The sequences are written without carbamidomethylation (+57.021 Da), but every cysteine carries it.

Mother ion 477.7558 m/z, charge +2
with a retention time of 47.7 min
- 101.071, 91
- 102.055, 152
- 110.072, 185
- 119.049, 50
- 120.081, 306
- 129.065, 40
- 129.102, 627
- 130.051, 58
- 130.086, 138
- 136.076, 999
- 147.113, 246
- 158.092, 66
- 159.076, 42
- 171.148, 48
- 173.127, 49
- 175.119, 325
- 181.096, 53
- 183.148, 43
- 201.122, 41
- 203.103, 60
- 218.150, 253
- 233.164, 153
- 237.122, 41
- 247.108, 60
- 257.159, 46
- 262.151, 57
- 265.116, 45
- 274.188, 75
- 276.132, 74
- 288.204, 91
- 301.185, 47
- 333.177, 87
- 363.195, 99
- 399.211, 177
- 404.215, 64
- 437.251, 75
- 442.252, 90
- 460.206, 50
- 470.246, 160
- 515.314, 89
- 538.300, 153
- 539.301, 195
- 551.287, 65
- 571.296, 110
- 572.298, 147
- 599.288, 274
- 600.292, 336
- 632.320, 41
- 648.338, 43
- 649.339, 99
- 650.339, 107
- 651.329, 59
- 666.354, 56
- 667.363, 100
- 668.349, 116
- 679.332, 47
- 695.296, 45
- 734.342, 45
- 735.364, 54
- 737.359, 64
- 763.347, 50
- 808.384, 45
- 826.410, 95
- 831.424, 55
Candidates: {"KFQFAN[Deamidated]AK": "very strong"}
Modifications: deamidation on N6
Theoretical neutral mass: 953.4971 Da
Intensity explained: 26%
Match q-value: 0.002
Neutral mass: 953.497 Da
Ion assignments:
mz,ion
101.071,immonium Q
120.081,immonium F
129.102,y1-H2O+
130.086,y1-NH3+
147.113,y1+
201.122,y2-NH3+
218.150,y2+
333.177,y3+
404.215,y4+
679.332,y6+
737.359,b6+
826.410,y7+

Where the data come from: The origin of the sample is Mus musculus. Label-free quantitative proteomics of integral membrane fractions from brain and other organs of adult wild-type mice, used to compare the abundance of calcium transport systems (PMCA, NCX, SERCA) across tissues. There is one run per tissue. Sample conditions: genotype: wild type; material: intestine; extract: integral membrane fraction (carbonate-extracted); time: adult. Protein cleavage by trypsin.